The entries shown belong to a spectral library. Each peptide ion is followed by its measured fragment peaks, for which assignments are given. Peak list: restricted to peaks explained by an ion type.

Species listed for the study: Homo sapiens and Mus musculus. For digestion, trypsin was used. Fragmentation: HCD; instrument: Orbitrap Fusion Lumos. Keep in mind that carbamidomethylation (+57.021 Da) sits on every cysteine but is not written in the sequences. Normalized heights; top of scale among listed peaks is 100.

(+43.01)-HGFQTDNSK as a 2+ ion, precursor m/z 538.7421
147.113 [14%] = y1
153.077 [35%] = a1
181.072 [35%] = b1
216.135 [4%] = y2-H2O
234.145 [25%] = y2
238.094 [13%] = b2
331.161 [7%] = y3-NH3
348.188 [27%] = y3
385.161 [9%] = b3
463.215 [10%] = y4
496.194 [24%] = b4-NH3
513.218 [6%] = b4
530.229 [59%] = precursor-NH3 2+
564.263 [29%] = y5
674.311 [7%] = y6-H2O
675.296 [11%] = y6-NH3
692.321 [22%] = y6
712.270 [16%] = b6-NH3
839.390 [21%] = y7
879.383 [6%] = y8-NH3
896.410 [100%] = y8
Probability: 0.90

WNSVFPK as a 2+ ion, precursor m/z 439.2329
147.113 [31%] = y1
159.092 [81%] = imm(W)
226.155 [12%] = y2-H2O
244.166 [100%] = y2
284.104 [25%] = b2-NH3
301.130 [5%] = b2
301.151 [16%] = internal-NSV
391.234 [34%] = y3
430.719 [26%] = precursor-NH3 2+
470.204 [7%] = b4-NH3
490.303 [8%] = y4
577.335 [31%] = y5
617.271 [6%] = b5-NH3
674.351 [13%] = y6-NH3
691.377 [57%] = y6
Probability: 0.99

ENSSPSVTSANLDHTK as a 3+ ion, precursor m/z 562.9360
157.097 [6%] = internal-SP-CO
167.082 [6%] = internal-SP-H2O
185.092 [13%] = internal-SP
226.083 [27%] = b2-H2O
227.067 [3%] = b2-NH3
244.093 [7%] = b2
248.161 [6%] = y2
266.151 [12%] = internal-PSV-H2O
284.161 [8%] = internal-PSV
313.115 [10%] = b3-H2O
336.131 [3%] = internal-DHT-H2O
354.142 [10%] = internal-DHT
385.218 [11%] = y3
399.710 [3%] = y7 2+
400.147 [6%] = b4-H2O
443.226 [5%] = y8 2+
493.750 [11%] = y9 2+
500.247 [12%] = y4
543.283 [7%] = y10 2+
577.794 [3%] = y11-H2O 2+
584.232 [4%] = b6-H2O
586.800 [9%] = y11 2+
613.331 [8%] = y5
626.321 [18%] = y12-H2O 2+
635.326 [100%] = y12 2+
669.837 [4%] = y13-H2O 2+
678.842 [12%] = y13 2+
710.352 [3%] = y6-NH3
722.359 [6%] = y14 2+
727.374 [20%] = y6
798.411 [19%] = y7
867.432 [4%] = y8-H2O
868.423 [4%] = y8-NH3
885.442 [39%] = y8
968.480 [6%] = y9-H2O
986.491 [54%] = y9
1085.559 [13%] = y10
1172.591 [14%] = y11
1269.643 [3%] = y12
Probability: 0.99

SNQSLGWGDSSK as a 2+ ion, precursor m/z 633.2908
147.113 [5%] = y1
159.092 [5%] = imm(W)
174.087 [2%] = a2
185.056 [7%] = b2-NH3
198.088 [3%] = internal-QS-H2O
202.082 [20%] = b2
216.098 [3%] = internal-QS
234.145 [5%] = y2
243.109 [4%] = internal-NQ
244.108 [2%] = internal-GW
312.131 [3%] = b3-H2O
313.115 [12%] = b3-NH3
321.177 [12%] = y3
330.141 [12%] = b3
399.163 [9%] = b4-H2O
400.147 [8%] = b4-NH3
417.173 [8%] = b4
436.204 [6%] = y4
475.216 [3%] = y5-H2O
493.226 [43%] = y5
512.247 [4%] = b5-H2O
513.230 [2%] = b5-NH3
523.749 [18%] = y10-H2O 2+
624.291 [3%] = precursor-H2O 2+
624.785 [4%] = precursor-NH3 2+
679.305 [24%] = y6
718.315 [5%] = y7-H2O
736.326 [100%] = y7
849.410 [42%] = y8
918.430 [5%] = y9-H2O
936.441 [76%] = y9
1046.488 [4%] = y10-H2O
1047.474 [15%] = y10-NH3
1064.500 [17%] = y10
Probability: 0.99

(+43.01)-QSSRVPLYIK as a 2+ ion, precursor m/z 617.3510
147.113 [33%] = y1
172.072 [5%] = b1
242.187 [5%] = y2-H2O
260.197 [28%] = y2
349.683 [7%] = b6 2+
374.208 [4%] = internal-PLY
423.261 [10%] = y3
502.237 [5%] = b4
601.306 [13%] = b5
608.344 [6%] = precursor-H2O 2+
608.838 [20%] = precursor-NH3 2+
633.397 [9%] = y5
783.447 [7%] = a7
794.413 [5%] = b7-NH3
811.442 [59%] = b7
946.509 [14%] = a8
957.475 [6%] = b8-NH3
974.505 [100%] = b8
1059.593 [19%] = a9
1062.628 [10%] = y9
1087.588 [46%] = b9
Probability: 0.90